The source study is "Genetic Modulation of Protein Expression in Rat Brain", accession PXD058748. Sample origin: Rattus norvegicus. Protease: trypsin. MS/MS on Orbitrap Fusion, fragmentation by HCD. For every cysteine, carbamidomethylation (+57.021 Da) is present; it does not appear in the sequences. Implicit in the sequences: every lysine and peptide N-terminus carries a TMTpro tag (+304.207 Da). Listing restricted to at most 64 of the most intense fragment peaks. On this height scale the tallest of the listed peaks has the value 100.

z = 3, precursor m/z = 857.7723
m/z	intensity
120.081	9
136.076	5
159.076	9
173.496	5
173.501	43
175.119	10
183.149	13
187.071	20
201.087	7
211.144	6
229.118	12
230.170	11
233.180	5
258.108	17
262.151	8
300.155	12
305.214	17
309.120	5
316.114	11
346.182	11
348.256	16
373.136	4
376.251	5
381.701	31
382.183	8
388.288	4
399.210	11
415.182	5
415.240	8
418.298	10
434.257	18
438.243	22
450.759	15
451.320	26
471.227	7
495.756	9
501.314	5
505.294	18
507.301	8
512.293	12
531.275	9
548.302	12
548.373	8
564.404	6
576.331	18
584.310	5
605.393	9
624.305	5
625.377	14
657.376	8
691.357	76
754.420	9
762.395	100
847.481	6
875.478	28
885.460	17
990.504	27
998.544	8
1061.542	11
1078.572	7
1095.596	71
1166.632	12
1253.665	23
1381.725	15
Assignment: EAADAIDAEGASAPLMELLHSR
Assignment confidence: near certain, 99%
Modified residues: only the fixed ones | Monoisotopic mass: 2570.2971 Da | Share of listed intensity explained: 70% | Cleavages seen: 20 of 21 | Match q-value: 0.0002 | Neutral mass: 2570.295 Da | Residues the ladder does not order: G10-A11
Fragment assignments: AS internal = 159.076; y1 = 175.119; PL-CO internal = 183.149; AD internal = 187.071; AE internal = 201.087; PL internal = 211.144; ID internal = 229.118; AAD internal = 258.108; y2 = 262.151; DAI internal = 300.155; whole tag = 305.214; DAE internal = 316.114; DAEG internal = 373.136; y3-NH3 = 382.183; y3 = 399.210; DAID internal = 415.182; b1 = 434.257; PLME internal = 471.227; b2 = 505.294; y4 = 512.293; y9++ = 548.302; b3 = 576.331; PLMEL internal = 584.310; y5 = 625.377; b4 = 691.357; y6 = 754.420; b5 = 762.395; a6 = 847.481; b6 = 875.478; y7 = 885.460; b7 = 990.504; y8 = 998.544; b8 = 1061.542; y9-NH3 = 1078.572; y9 = 1095.596; y10 = 1166.632; y11 = 1253.665; y13 = 1381.725